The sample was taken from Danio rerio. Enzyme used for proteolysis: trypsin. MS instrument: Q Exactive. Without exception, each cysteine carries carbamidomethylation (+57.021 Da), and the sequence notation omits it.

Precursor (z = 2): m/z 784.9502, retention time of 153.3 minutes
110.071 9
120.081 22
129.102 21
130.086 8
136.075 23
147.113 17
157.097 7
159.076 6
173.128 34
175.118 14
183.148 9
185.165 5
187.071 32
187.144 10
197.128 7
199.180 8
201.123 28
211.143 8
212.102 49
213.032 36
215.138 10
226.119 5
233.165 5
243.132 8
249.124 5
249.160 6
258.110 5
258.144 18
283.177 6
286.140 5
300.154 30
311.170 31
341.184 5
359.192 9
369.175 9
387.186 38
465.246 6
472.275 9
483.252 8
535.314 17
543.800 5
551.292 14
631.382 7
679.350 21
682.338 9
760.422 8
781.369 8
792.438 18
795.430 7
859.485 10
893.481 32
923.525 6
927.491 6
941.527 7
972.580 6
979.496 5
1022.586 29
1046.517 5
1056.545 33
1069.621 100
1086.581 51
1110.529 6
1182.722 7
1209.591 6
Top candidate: SLGEIPIVENELKK
Certainty: confident
Elemental formula: C70H121N17O23
Monoisotopic mass: 1567.8821 Da
Error: +2.4 ppm
Protein: Coatomer subunit beta (copb1, Q66HV4)
Residues: 482-495
Precursor neutral mass: 1567.886 Da
Residues whose order the peaks leave open: S1-L2, P6-I7, E9-K13
Fragment ions:
y1-H2O	129.102
y1-NH3	130.086
y1	147.113
a2	173.128
b2	201.123
b3	258.144
internal LGE	300.154
a4	359.192
b4-H2O	369.175
b4	387.186
y9^2	535.314
internal PIVENE	682.338
y6	760.422
y7	859.485
y9	1069.621